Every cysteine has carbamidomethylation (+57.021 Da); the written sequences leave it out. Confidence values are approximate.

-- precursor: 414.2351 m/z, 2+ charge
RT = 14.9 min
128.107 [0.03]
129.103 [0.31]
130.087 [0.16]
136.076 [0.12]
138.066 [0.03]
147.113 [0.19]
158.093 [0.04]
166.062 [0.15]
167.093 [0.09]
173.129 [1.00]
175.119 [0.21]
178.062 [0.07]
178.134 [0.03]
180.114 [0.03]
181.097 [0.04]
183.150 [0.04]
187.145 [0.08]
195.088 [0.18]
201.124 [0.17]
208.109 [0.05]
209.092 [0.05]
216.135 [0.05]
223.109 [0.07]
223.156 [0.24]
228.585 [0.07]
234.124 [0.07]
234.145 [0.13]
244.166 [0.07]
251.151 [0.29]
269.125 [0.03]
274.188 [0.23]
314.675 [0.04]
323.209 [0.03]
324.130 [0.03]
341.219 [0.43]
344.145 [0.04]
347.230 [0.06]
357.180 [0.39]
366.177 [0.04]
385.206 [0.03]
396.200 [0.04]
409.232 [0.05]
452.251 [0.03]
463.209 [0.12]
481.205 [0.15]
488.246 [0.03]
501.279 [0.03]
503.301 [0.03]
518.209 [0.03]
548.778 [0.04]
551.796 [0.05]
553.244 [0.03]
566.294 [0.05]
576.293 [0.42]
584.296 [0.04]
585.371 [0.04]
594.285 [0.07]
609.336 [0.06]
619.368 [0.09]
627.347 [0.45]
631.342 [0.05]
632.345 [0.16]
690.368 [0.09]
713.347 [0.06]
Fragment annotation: {"y1": 147.113, "y2": 244.166, "y3": 341.219, "y6": 627.347, "b2": 201.124, "y1-H2O": 129.103, "y1-NH3": 130.087, "y3-H2O": 323.209, "y4-NH3": 452.251, "y6-H2O": 609.336, "b6-H2O": 566.294, "a2": 173.129}
Shortlist:
1. SLGTQPPK - 98%
PTMs: none | Theoretical neutral mass: 826.4549 Da | Error: +0.9 ppm | Share of listed intensity explained: 39% | Backbone bonds with an ion: 4 of 7

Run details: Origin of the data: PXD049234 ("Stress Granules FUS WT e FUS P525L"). This one is from Homo sapiens. Recorded for this sample: material: stress granule immunoprecipitate; genotype: FUS P525L; treatment: anti-GFP pull-down (GFP-G3BP1); stress: sodium arsenite 0.5 mM. Proteins were subjected to digestion with trypsin. Spectra were recorded on Orbitrap Exploris 480 using HCD fragmentation.